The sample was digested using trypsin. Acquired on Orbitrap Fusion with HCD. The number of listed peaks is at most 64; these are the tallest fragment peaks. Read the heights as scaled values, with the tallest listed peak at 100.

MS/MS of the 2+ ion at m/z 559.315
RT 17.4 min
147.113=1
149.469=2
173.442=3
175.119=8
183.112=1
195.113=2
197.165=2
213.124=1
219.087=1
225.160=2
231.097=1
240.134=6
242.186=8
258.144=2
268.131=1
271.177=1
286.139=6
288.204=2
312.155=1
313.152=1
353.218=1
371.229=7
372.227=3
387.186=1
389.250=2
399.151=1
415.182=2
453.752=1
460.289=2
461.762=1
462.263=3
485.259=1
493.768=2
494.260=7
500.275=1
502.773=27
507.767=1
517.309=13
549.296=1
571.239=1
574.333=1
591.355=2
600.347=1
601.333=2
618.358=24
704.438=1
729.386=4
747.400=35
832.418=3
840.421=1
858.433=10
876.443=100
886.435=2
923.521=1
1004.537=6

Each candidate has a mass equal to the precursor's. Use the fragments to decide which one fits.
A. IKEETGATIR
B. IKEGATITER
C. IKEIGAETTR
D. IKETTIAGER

Answer: A, IKEETGATIR.

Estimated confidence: 99%
Marked peaks: y1 (175.12); y2 (288.20); y3 (389.25); y4 (460.29); y5 (517.31); y6 (618.36); y7 (747.40); y8 (876.44); y9 (1004.54); y9^2 (502.77); b2 (242.19); b3 (371.23); b4 (500.28); y2-17 (271.18); y3-17 (372.23); y6-18 (600.35); y6-17 (601.33); y8-18 (858.43); y9-18^2 (493.77); y9-17^2 (494.26); b2-17 (225.16); b3-18 (353.22); int. ET (231.10); int. KE-18 (240.13); int. KE (258.14); int. KEE (387.19)